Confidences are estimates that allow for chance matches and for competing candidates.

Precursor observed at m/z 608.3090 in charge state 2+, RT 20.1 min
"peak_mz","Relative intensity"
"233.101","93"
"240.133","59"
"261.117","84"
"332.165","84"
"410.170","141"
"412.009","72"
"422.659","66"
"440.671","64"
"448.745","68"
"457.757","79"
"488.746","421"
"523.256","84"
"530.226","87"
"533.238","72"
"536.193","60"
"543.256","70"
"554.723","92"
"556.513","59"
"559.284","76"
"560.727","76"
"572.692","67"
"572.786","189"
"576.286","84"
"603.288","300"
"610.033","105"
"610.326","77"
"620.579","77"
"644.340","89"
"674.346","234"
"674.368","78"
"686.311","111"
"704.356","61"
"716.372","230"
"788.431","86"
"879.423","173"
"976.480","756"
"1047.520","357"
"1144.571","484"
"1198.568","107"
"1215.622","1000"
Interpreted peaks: 603.29: y5, 716.37: y6, 879.42: y7, 976.48: y8, 488.75: y8 2+, 1047.52: y9, 1144.57: y10, 572.79: y10 2+, 240.13: b3
Ranking:
1. APAPYLNDAQR (confidence 0.99)
Formula: C53H82N16O17
Theoretical neutral mass: 1214.6044 Da
Mass error: -0.8 ppm
Explained intensity: 45%
Bond coverage: 6 of 10
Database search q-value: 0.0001
Source protein: Pyruvate carboxylase (pyc, Q57BA2)
Protein positions: 255-265

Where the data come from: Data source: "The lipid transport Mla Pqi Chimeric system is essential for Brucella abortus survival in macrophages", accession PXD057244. Taxon: Brucella abortus. Proteins were proteolysed with trypsin. The measurements were made on timsTOF Pro.